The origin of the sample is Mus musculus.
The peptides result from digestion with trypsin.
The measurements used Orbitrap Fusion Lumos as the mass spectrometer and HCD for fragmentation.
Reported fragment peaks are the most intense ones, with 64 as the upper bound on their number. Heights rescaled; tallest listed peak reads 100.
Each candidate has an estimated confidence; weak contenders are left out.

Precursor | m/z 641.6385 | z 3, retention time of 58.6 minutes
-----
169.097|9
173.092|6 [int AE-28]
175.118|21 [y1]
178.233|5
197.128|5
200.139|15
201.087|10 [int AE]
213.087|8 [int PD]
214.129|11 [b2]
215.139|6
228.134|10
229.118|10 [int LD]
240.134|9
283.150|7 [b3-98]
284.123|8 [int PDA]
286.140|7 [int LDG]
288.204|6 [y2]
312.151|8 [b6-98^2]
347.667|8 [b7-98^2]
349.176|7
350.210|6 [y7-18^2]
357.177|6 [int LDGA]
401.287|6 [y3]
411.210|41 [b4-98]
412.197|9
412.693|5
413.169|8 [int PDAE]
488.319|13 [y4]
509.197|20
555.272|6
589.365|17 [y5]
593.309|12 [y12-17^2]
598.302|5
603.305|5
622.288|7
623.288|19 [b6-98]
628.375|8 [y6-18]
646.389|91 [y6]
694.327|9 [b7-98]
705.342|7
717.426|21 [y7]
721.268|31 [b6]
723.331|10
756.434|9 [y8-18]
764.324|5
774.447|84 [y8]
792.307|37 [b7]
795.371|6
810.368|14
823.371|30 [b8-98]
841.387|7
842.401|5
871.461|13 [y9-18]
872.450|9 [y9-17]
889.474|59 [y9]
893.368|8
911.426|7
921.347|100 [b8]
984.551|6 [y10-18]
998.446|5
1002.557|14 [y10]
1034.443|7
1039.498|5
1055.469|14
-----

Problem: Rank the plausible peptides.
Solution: RGS[Phospho]QPDAELDGAGTSLLR - confident

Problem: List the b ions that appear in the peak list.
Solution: b2, b6, b7 and b8.